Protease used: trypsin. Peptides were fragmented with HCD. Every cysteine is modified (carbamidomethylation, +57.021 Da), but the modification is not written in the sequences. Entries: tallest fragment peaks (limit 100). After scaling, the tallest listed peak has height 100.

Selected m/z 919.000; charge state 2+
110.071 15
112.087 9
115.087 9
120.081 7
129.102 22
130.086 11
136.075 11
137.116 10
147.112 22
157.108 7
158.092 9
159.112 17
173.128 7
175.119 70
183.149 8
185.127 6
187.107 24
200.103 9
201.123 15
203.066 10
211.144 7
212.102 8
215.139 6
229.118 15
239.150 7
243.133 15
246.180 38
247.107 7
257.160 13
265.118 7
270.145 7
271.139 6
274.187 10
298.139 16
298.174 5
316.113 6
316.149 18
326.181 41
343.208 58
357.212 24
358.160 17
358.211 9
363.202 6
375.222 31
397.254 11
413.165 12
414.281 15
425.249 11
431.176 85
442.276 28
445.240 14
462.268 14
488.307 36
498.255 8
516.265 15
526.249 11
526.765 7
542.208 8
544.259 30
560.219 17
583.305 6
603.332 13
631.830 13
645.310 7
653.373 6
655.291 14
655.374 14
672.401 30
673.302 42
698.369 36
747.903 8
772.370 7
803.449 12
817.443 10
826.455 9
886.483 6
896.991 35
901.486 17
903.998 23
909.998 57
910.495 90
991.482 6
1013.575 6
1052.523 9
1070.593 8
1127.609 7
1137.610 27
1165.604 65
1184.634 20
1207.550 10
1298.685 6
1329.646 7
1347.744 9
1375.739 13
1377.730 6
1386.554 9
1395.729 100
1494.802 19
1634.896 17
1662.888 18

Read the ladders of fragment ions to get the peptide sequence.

The precursor sits at m/z 919.000 with charge 2+, so the neutral mass is 1835.985 Da.

The y ions, taken from the C-terminus, build up from water plus a proton (19.018):
y1 175.119: +156.101 = R
y2 274.187: +99.068 = V
y4 462.268: +188.081 = a gap that could be G + M, or S + T
y6 672.401: +210.133 = a gap that could be L/I + P
y 1013.575: +341.174 = a stretch of undetermined residues
y 1070.593: +57.018 = G
y 1127.609: +57.016 = G
y 1184.634: +57.025 = G
y 1298.685: +114.051 = N
y 1395.729: +97.044 = P
y 1494.802: +99.073 = V
Spacing between the final y ion and MH+: 342.19 = a gap that could be R + W

b series, N-terminal end first, starting from the mass of a proton (1.007):
b2 187.107: +186.100 = a gap that could be S + V
b3 343.208: +156.101 = R
b4 442.276: +99.068 = V
b6 653.373: +211.097 = a gap that could be N + P
b 1052.523: +399.150 = a stretch of undetermined residues
b 1165.604: +113.081 = L/I
b 1375.739: +210.135 = a gap that could be L/I + P
b 1662.888: +287.149 = a gap that could be M + R
Between the last b ion and the whole peptide (MH+ - H2O): 156.09 = R

The complement of y 1013.575 lies 228.10 from b 1052.523: a gap that could be D + L/I, or E + V, or M + P, or N + N

Reading, N- to C-terminus: [gap 186.100]RVPNGGG[gap 228.10]L[gap 210.135][gap 188.081]VR (unresolved stretches are given as masses). Each L may be isoleucine.

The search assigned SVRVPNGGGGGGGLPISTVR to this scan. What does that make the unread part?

Gap 186.100 -> SV (186.100)
Gap 228.10 -> GGGG (228.086)
Gap 210.135 -> PI (210.137)
Gap 188.081 -> ST (188.080)
Whole peptide: calculated 1835.997 Da, measured 1835.985.

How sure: 0.99
Marked peaks: R-NH3 immonium at 112.087 | y(1)-H2O at 157.108 | y(1)-NH3 at 158.092 | a(2) at 159.112 | int(IS-CO) at 173.128 | y(1) at 175.119 | int(LP-CO) at 183.149 | b(2) at 187.107 | int(IS) at 201.123 | int(LP) at 211.144 | int(PN) at 212.102 | y(2)-NH3 at 257.160 | y(2) at 274.187 | int(PIS) at 298.174 | b(3)-NH3 at 326.181 | b(3) at 343.208 | y(3)-NH3 at 358.211 | a(4) at 414.281 | b(4)-NH3 at 425.249 | b(4) at 442.276 | y(4)-NH3 at 445.240 | y(4) at 462.268 | b(12)++ at 498.255 | b(13)++ at 526.765 | b(14)++ at 583.305 | b(15)++ at 631.830 | b(6) at 653.373 | y(6)-NH3 at 655.374 | y(6) at 672.401 | y(16)++ at 698.369 | y(17)++ at 747.903 | y(18)-NH3++ at 817.443 | precursor-H2O++ at 909.998 | precursor-NH3++ at 910.495 | y(11) at 1013.575 | b(13) at 1052.523 | y(12) at 1070.593 | y(13) at 1127.609 | a(14) at 1137.610 | b(14) at 1165.604 | y(14) at 1184.634 | y(15) at 1298.685 | a(16) at 1347.744 | b(16) at 1375.739 | y(16)-H2O at 1377.730 | y(16) at 1395.729 | y(17) at 1494.802 | a(19) at 1634.896 | b(19) at 1662.888